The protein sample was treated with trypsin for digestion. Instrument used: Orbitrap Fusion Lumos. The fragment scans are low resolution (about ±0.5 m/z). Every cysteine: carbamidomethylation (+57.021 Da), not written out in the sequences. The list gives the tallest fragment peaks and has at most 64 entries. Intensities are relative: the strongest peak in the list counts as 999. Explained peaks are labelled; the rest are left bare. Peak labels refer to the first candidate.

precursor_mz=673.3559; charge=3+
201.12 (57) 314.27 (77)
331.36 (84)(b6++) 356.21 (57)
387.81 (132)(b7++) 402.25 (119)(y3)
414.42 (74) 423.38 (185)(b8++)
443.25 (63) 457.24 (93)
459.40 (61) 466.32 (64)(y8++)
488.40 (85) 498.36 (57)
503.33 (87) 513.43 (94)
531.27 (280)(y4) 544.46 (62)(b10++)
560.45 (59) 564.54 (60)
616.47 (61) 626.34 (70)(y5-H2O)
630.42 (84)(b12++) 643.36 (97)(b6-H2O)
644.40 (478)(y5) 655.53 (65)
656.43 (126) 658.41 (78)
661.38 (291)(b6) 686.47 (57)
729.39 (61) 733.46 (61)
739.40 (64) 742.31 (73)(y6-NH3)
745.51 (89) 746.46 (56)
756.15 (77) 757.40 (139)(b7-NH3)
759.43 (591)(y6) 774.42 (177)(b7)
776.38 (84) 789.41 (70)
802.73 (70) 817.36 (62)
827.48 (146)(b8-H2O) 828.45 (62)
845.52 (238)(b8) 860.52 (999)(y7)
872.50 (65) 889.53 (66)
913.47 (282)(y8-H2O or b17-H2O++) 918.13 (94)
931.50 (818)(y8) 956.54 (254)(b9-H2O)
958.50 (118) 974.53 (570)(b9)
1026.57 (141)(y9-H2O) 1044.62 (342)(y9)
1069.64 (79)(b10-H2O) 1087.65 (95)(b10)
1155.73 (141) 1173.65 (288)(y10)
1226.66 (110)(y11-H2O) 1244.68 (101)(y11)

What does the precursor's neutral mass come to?
Take the m/z, subtract 1.00728, multiply what remains by 3, and you get 2017.046 Da.

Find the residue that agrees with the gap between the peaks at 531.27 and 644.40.
The spacing comes out at 113.13. That corresponds to leucine or isoleucine (L/I), residue mass 113.08.

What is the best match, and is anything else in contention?
QGISFQLAELATDIEQVR, probability 99%

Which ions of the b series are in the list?
b6, b7, b8, b9, b10 and b12.

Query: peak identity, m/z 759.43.
The signal at m/z 759.43 corresponds to y6, namely the last 6 residues (DIEQVR), charge 1+.

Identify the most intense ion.
mz=860.52; ion=y7; description=the last 7 residues (TDIEQVR), charge 1+

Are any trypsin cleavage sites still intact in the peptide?
Missed cleavages: none.